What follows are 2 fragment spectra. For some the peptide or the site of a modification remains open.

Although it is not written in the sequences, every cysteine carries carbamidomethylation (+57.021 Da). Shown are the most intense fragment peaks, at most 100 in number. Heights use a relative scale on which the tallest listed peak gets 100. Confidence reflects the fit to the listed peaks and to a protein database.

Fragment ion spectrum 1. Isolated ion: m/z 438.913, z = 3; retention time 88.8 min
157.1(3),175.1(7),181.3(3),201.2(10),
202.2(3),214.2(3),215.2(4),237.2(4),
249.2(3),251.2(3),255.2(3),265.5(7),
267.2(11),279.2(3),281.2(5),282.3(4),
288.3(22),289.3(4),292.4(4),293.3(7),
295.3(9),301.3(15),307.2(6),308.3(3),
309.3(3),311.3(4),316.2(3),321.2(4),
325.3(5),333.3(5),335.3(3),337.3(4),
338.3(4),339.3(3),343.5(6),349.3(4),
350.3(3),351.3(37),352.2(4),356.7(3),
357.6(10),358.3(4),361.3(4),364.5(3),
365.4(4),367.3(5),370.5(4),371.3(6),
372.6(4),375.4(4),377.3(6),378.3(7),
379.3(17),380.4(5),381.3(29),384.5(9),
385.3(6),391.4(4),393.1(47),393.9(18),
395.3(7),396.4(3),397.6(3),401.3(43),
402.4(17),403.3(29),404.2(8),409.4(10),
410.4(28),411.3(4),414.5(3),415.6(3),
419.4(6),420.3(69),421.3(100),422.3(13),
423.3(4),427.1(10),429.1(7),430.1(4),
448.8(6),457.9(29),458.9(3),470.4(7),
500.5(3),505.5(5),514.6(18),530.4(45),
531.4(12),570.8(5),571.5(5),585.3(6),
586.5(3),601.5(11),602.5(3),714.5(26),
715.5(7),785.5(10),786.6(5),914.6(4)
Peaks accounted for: 288.3 y(2) +IR, 215.2 b(2) +TI, 401.3 b(7)^2, 301.3 y(5)^2 or b(5)^2, 357.6 b(6)^2 or y(6)^2, 514.6 y(4) or b(9)^2, 601.5 y(5) or b(5), 714.5 b(6) or y(6)
Top hit: TIEKEISPEIR
Probability correct: 0.55

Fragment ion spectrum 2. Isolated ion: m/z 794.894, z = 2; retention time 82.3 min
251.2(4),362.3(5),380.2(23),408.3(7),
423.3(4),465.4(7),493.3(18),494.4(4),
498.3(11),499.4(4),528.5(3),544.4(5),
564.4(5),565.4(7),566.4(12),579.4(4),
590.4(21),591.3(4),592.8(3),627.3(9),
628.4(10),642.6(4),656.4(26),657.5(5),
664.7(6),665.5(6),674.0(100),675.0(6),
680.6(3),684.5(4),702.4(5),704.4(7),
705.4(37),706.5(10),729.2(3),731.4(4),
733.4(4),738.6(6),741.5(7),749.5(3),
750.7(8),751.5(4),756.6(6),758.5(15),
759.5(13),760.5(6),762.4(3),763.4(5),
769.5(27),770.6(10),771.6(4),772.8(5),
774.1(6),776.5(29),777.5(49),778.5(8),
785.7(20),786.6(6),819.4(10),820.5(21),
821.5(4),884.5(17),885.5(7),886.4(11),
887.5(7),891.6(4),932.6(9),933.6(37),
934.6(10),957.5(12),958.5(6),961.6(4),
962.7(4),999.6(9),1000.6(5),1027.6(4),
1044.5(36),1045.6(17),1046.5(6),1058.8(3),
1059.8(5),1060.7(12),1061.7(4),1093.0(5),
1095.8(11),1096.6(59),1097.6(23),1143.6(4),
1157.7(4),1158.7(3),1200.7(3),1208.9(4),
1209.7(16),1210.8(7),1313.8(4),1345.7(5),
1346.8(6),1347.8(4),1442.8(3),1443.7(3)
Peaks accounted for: 656.4 y(6), 769.5 y(7) +L, 884.5 y(8) +D, 1346.8 y(12), 674.0 y(12)^2, 705.4 b(6), 820.5 b(7) +D, 933.6 b(8) +L, 657.5 y(6) 13C, 706.5 b(6) 13C, 770.6 y(7) 13C, 821.5 b(7) 13C, 885.5 y(8) 13C, 934.6 b(8) 13C, 1347.8 y(12) 13C
Top hit: LESM[Oxidation]EVDLSPSPIR
Probability correct: 0.30

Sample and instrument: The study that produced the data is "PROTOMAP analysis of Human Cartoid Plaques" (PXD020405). Taxon: Homo sapiens. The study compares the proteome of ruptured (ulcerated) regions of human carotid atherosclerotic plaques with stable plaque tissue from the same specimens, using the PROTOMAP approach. The sample: material: carotid atherosclerotic plaque tissue; clinical group: carotid atherosclerosis; method: SDS-PAGE in-gel tryptic digest, label-free LC-MS/MS; fraction: gel band 10. enzyme=trypsin. Fragmented by CID. Fragment tolerance: 0.5 m/z.